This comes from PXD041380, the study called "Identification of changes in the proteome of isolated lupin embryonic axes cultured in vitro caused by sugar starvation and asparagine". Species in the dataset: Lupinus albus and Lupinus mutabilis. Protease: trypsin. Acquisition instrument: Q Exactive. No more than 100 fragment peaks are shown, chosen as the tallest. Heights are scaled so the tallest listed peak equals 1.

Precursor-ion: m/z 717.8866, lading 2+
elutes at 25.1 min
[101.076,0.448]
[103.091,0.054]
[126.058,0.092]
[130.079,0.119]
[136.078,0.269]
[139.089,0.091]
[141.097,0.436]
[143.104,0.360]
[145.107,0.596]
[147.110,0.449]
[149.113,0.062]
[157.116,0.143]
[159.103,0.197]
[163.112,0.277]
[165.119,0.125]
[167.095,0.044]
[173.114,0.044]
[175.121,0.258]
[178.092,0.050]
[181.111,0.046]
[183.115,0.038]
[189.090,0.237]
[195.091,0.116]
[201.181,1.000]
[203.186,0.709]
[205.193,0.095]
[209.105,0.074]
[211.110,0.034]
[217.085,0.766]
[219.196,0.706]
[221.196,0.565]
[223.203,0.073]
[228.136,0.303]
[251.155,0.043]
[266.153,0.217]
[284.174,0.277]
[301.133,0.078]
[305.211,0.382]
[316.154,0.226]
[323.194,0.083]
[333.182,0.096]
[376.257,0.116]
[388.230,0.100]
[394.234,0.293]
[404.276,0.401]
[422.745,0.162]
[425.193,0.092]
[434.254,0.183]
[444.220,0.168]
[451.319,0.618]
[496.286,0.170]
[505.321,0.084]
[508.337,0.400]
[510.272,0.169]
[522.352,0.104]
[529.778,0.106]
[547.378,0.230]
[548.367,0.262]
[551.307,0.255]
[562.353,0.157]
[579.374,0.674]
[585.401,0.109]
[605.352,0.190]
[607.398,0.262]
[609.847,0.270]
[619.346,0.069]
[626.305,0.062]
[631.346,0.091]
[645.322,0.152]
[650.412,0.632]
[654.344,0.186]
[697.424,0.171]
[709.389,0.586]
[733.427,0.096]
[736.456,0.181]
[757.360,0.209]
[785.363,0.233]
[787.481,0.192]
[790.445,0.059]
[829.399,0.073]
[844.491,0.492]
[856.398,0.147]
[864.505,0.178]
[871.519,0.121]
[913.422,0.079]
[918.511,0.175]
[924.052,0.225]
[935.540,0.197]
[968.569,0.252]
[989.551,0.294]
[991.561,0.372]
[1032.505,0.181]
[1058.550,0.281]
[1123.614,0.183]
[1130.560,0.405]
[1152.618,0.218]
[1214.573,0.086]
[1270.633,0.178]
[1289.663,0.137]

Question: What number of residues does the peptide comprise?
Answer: Its length is 11 residues.

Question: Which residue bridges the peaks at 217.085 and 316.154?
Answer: The step is 99.069; valine (V) has residue mass 99.068 and matches it.

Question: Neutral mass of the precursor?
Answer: Neutral mass: 1433.759 Da; formula: (m/z − 1.00728) × 2.

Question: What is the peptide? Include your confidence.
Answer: SEVQFGHAGAK[+304.2054]
Posterior probability: 99%

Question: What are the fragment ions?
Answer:
b2: 217.085
y3: 579.374
y4: 650.412
y1: 451.319
y6: 844.491
tag ion: 305.211
y7: 991.561
y5^2: 394.234
y9^2: 609.847
a2: 189.090
b7: 785.363
b3: 316.154
a7: 757.360
y5: 787.481
y7^2: 496.286
y6^2: 422.745
y3-NH3: 562.353
b8: 856.398
y2: 522.352
y2-NH3: 505.321
b9: 913.422

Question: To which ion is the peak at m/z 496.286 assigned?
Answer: That's y7^2 at m/z 496.286, in other words the last 7 residues (FGHAGAK), charge 2+.